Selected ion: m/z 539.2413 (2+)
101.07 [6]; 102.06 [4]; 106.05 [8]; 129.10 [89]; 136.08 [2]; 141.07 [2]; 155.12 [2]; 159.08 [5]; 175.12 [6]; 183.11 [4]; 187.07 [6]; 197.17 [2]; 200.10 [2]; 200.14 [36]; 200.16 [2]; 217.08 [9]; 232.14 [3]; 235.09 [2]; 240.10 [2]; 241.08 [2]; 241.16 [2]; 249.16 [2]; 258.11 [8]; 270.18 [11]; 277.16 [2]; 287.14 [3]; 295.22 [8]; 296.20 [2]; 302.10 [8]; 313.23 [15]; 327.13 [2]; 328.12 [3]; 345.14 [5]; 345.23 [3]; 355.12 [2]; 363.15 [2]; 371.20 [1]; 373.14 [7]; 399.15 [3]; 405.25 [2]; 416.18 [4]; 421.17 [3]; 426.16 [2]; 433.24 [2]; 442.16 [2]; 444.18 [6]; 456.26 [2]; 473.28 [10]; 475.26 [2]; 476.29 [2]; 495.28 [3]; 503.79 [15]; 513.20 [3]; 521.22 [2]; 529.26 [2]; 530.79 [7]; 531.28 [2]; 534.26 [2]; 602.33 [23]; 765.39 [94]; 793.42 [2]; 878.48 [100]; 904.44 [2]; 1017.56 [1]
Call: ADDAALSAQES (fairly confident)
Mods: none | Molecular formula: C42H68N12O21 | Precursor error: +5.4 ppm | Backbone bonds with an ion: 8 of 10 | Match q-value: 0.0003 | Order not shown by the fragments: A1-D2, S7-A8
Fragment annotation: y2-18 at 217.08; b3 at 302.10; y1 at 106.05; b4 at 373.14; immonium Q at 101.07; b2 at 187.07; b5 at 444.18; y3-18 at 345.14; a2 at 159.08; y4-18 at 416.18; immonium E at 102.06; y2 at 235.09; y3 at 363.15; y5 at 521.22; b5-18 at 426.16; b4-18 at 355.12
Probably co-isolated: AKIYEQIGR (2+), giving y1 at 175.12; b2 at 200.14; y2 at 232.14; b3 at 313.23; y3 at 345.23; y4 at 473.28; b4 at 476.29; y5 at 602.33; y6 at 765.39; y7 at 878.48

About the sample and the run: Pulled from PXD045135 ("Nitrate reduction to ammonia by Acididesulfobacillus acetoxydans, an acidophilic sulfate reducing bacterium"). The sample is from Acididesulfobacillus acetoxydans. Conditions of this sample: strain: DSM 29876; material: cells; medium: anoxic basal medium with glycerol and yeast extract; time: mid-exponential phase; treatment: sulfate as electron acceptor (20 mM sulfate). The proteins underwent trypsin digestion. Spectra from Orbitrap Exploris 480, fragmentation method HCD.